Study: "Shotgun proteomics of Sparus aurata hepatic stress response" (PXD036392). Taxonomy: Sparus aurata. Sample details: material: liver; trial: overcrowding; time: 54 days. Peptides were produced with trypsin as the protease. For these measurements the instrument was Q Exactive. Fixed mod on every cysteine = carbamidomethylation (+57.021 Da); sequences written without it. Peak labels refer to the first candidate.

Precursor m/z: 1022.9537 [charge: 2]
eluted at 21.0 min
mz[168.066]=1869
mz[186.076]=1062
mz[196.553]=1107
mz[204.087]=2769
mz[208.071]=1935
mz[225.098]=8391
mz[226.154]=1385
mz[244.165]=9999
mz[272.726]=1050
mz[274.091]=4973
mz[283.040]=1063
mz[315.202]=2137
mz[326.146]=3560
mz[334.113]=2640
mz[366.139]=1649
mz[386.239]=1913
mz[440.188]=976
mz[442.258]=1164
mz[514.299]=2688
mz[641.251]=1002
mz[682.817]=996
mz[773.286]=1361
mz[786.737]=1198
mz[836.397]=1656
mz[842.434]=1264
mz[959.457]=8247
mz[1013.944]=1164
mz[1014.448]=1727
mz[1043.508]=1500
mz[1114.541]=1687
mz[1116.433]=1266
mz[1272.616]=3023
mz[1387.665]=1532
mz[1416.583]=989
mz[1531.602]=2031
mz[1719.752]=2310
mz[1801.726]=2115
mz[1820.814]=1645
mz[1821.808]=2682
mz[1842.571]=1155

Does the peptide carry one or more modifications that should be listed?
None.

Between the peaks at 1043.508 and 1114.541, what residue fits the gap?
The separation is 71.033, consistent with alanine (A) at residue mass 71.037.

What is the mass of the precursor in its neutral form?
2043.893 Da, calculated as (m/z − 1.00728) × 2.

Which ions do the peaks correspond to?
244.165: y2, 315.202: y3, 386.239: y4, 514.299: y5, 842.434: y8, 1043.508: y10, 1114.541: y11, 1272.616: y13, 1719.752: y18, 1820.814: y19, 225.098: b2, 326.146: b3, 440.188: b5, 773.286: b8, 1116.433: b12, 1416.583: b15, 1531.602: b16, 1801.726: b19, 226.154: y2-H2O, 1013.944: parent-H2O 2+, 1014.448: parent-NH3 2+, 1821.808: y19 iso1

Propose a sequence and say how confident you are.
{"SHTGGSMDGTANSNVDQAAPK": "almost certain"}

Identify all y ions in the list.
y2, y3, y4, y5, y8, y10, y11, y13, y18 and y19.